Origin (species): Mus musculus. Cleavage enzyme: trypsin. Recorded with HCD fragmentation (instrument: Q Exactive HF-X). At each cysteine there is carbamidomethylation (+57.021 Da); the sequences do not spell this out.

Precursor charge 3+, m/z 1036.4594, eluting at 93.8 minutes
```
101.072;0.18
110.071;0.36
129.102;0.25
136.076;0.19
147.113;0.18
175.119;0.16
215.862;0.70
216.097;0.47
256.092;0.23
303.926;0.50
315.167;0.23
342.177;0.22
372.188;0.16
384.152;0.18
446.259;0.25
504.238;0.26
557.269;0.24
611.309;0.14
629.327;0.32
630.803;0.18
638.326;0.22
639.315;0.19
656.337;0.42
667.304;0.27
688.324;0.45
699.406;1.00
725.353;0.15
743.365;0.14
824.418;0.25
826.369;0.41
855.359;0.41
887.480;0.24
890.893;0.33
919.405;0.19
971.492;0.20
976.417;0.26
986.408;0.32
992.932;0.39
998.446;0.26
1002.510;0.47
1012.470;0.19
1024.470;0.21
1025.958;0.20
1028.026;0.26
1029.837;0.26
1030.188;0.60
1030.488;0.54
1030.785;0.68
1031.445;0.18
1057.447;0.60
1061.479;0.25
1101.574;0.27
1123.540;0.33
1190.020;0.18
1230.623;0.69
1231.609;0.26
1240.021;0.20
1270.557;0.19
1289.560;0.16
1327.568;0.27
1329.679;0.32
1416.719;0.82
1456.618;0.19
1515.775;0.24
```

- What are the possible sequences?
  DGTQKVTYMVHDFEEGGGVAMGMYNQDK
Est. probability: 99%
Close rivals: none in contention

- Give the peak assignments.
  - 1030.79: parent-NH3+++
- 1057.45: y9
- 688.32: b12++
- 826.37: b14++
- 855.36: y7
- 992.93: y18++
- 110.07: immonium H
- 1123.54: b10
- 890.89: b15++
- 629.33: b6
- 986.41: y8
- 1327.57: y13
- 667.30: y5
- 504.24: y4
- 976.42: b18++
- 1061.48: b20++
- 129.10: y1-H2O
- 315.17: b6++
- 256.09: b3-H2O
- 1024.47: b9
- 1025.96: b19++
- 1240.02: y22++
- 919.41: b16++
- 1270.56: y12
- 136.08: immonium Y
- 1456.62: y14
- 384.15: b4-H2O
- 101.07: immonium Q
- 147.11: y1
- 630.80: b11++
- 1289.56: y23++
- 372.19: y3-H2O
- 611.31: b6-H2O

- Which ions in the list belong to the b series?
  b6, b9, b10, b11, b12, b14, b15, b16, b18, b19 and b20.

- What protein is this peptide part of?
  Isocitrate dehydrogenase [NADP] cytoplasmic (Idh1, O88844), residues 160 to 187.

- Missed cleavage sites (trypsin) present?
  1; cleavage was missed after K5.